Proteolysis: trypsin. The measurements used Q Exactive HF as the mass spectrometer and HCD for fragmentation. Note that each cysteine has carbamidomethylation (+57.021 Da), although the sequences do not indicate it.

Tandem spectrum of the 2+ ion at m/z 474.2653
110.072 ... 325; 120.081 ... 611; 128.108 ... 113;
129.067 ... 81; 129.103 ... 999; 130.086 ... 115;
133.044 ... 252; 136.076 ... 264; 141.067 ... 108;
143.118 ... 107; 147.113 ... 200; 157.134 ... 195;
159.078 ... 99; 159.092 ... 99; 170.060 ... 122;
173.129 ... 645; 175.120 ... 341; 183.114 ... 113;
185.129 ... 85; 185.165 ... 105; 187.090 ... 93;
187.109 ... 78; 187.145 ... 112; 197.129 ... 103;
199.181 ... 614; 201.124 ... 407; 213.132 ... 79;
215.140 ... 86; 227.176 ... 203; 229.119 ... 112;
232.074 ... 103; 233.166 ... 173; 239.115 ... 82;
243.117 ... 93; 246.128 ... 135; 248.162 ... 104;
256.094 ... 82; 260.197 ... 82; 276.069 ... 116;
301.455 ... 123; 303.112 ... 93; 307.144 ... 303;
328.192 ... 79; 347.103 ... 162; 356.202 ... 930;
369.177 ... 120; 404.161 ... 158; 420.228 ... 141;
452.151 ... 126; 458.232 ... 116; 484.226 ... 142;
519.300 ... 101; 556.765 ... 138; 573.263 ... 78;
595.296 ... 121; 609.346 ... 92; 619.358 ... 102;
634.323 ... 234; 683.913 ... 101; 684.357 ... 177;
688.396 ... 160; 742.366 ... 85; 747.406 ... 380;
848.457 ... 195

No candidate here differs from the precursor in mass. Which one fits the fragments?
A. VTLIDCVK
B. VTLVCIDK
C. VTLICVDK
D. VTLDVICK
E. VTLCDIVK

D = VTLDVICK.

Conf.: 0.99
Fragment annotation:
147.113 y1
307.144 y2
420.228 y3
519.300 y4
634.323 y5
747.406 y6
848.457 y7
201.124 b2
129.103 y1-18
130.086 y1-17
183.114 b2-18
173.129 a2
133.044 C(cam) immonium